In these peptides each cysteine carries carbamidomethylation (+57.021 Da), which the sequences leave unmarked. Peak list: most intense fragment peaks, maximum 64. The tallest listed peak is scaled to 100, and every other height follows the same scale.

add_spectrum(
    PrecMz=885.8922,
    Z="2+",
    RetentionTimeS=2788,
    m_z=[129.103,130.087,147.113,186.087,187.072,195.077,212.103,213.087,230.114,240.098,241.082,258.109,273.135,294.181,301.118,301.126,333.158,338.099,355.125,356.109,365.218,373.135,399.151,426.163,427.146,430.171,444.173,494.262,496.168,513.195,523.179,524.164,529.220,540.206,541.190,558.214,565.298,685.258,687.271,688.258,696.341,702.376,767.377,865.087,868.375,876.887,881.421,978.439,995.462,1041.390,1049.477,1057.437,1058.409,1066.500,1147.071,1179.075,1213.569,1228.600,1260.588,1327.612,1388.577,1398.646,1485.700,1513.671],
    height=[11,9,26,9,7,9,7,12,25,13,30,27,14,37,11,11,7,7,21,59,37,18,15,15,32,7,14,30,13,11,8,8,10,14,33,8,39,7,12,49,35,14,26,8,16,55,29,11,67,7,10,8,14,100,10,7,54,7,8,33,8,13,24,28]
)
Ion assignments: 129.103 is y1-H2O, 130.087 is y1-NH3, 147.113 is y1, 186.087 is int(AN), 187.072 is int(DA), 230.114 is a2, 240.098 is b2-H2O, 241.082 is b2-NH3, 258.109 is b2, 294.181 is y2, 301.118 is int(DAN), 333.158 is int(ANF), 355.125 is b3-H2O, 356.109 is b3-NH3, 365.218 is y3, 373.135 is b3, 426.163 is b4-H2O, 427.146 is b4-NH3, 444.173 is b4, 494.262 is y4, 540.206 is b5-H2O, 541.190 is b5-NH3, 558.214 is b5, 565.298 is y5, 687.271 is b6-H2O, 688.258 is b6-NH3, 696.341 is y6, 767.377 is y7, 876.887 is p-H2O(2+), 881.421 is y8, 978.439 is y9-NH3, 995.462 is y9, 1049.477 is y10-NH3, 1057.437 is b10-H2O, 1058.409 is b10-NH3, 1066.500 is y10, 1213.569 is y11, 1327.612 is y12, 1398.646 is y13, 1513.671 is y14
Proposed peptides:
1. QEDANFANNAMAEAFK (prob. 99%)
Calculated mass: 1769.7679 Da
Precursor mass error: +1.1 ppm
Source protein: 30S ribosomal protein S1 (rpsA, A0A6L9JGS6)
Position in protein: 537-552
Protein's organism: Photorhabdus laumondii
Observed mass: 1769.770 Da

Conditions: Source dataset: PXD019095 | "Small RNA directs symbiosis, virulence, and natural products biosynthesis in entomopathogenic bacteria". Sample organism: Photorhabdus laumondii. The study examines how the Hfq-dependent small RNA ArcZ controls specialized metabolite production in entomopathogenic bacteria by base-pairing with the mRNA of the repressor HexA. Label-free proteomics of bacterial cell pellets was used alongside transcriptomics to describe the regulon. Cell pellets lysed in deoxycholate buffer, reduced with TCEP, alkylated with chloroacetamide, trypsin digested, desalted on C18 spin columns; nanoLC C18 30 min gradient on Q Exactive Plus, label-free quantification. Digestion: trypsin.